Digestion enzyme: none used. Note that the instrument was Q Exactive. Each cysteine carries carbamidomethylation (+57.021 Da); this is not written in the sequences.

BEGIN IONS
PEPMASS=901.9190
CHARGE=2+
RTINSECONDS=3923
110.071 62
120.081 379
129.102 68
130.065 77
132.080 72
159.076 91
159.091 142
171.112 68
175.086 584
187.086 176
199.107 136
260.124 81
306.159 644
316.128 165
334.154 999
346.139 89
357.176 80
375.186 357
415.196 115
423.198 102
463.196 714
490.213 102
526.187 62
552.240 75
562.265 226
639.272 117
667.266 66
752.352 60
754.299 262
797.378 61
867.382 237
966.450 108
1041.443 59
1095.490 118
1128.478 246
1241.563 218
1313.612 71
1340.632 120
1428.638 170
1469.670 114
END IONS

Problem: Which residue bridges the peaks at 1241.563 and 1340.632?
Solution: The residue matching the gap of 99.069 is valine (V), residue mass 99.068.

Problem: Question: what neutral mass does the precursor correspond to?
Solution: 1801.823 Da, the result of (m/z minus 1.00728) times 2.

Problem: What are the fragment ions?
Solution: [(334.154, "b2"), (463.196, "b3"), (306.159, "a2"), (120.081, "Imm-F"), (375.186, "y4"), (1128.478, "y11"), (562.265, "b4"), (1241.563, "y12"), (1428.638, "b12"), (316.128, "int. WE"), (159.091, "Imm-W"), (199.107, "int. PT"), (1340.632, "y13"), (415.196, "int. WEV"), (1469.670, "y14"), (490.213, "y5"), (423.198, "int. HGID"), (159.076, "y2-H2O"), (260.124, "y3-H2O"), (357.176, "y4-H2O"), (1313.612, "b11"), (171.112, "int. GI"), (110.071, "Imm-H"), (797.378, "y8"), (1041.443, "y10")]

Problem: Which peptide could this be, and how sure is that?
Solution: FWEVISDEHGIDPTGT, 0.99